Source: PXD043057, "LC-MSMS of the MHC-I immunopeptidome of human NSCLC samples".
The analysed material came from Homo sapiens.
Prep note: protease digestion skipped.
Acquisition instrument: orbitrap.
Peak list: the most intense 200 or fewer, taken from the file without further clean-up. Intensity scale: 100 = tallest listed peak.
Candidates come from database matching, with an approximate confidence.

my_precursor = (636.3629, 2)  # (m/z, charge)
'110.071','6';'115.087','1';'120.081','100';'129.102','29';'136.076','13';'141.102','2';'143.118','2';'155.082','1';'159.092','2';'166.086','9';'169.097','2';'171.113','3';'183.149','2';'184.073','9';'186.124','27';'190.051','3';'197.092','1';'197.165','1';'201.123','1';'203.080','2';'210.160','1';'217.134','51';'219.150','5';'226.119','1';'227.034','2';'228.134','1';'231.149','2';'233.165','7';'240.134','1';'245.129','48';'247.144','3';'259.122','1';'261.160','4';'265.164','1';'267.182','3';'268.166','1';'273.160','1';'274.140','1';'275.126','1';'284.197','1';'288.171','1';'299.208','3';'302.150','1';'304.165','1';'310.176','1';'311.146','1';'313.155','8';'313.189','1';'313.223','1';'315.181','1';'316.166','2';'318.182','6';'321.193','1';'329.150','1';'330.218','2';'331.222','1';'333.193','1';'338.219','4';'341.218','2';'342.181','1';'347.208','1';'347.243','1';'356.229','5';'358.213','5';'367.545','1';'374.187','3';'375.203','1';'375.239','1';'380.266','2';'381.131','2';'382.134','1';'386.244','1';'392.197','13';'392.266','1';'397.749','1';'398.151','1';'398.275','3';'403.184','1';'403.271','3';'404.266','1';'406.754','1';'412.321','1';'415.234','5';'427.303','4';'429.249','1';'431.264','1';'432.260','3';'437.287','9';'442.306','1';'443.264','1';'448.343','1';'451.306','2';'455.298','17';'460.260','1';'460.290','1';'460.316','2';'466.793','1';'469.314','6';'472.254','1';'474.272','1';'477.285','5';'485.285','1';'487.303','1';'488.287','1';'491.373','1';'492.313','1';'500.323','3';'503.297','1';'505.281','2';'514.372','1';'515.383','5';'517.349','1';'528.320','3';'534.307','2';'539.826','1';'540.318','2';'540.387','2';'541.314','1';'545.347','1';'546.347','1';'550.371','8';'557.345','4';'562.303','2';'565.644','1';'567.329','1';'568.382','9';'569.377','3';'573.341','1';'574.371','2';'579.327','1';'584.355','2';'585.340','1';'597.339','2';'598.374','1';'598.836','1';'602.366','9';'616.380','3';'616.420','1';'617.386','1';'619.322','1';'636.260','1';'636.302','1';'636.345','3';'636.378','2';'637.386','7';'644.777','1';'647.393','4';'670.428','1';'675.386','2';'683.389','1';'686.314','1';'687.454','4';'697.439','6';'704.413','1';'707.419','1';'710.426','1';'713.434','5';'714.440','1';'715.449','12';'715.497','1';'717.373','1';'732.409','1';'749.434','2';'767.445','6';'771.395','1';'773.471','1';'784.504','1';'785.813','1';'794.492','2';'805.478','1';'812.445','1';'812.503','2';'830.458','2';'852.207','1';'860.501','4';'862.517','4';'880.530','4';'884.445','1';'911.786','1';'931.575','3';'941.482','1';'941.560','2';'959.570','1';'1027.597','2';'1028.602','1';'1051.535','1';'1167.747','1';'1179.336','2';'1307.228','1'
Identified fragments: 120.081 -> imm. F, 217.134 -> a2+, 245.129 -> b2+, 186.124 -> int(GK), 392.197 -> b3+, 166.086 -> y1+, 313.155 -> y2+, 233.165 -> int(FI-CO), 767.445 -> y7+, 318.182 -> int(FIG), 415.234 -> int(PFIG), 356.229 -> int(GLGK), 477.285 -> a4+, 358.213 -> int(PFI), 219.150 -> int(VF-CO), 860.501 -> b8+, 880.530 -> y8+, 647.393 -> a6+, 261.160 -> int(FI), 171.113 -> int(IG), 247.144 -> int(VF), 299.208 -> int(LGK), 931.575 -> a9+, 432.260 -> int(GKVF), 398.275 -> int(LGKV), 374.187 -> b3-H2O+, 528.320 -> int(PFIGL), 675.386 -> b6+, 941.560 -> b9-H2O+, 597.339 -> y5+, 1027.597 -> y9+, 143.118 -> int(IG-CO), 505.281 -> b4+, 562.303 -> b5+, 540.318 -> y4+, 341.218 -> int(IGLG), 534.307 -> a5+, 228.134 -> int(GLG), 585.340 -> int(PFIGLG), 732.409 -> b7+, 375.239 -> int(KVF), 704.413 -> a7+, 710.426 -> y6+, 284.197 -> int(IGL), 431.264 -> int(FIGL), 959.570 -> b9+, 1028.602 -> y9+ isotope
Suggested sequence: FPFIGLGKVFF (confidence 99%)
Chemical formula: C68H94N12O12 | Calculated monoisotopic mass: 1270.7114 Da | Precursor error: -0.1 ppm | Matched intensity: 55% | Backbone bonds with an ion: 9 of 10 | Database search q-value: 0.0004 | Source protein: Lysosomal dipeptide transporter MFSD1 (MFSD1, Q9H3U5) | Residues the ladder does not order: F1-P2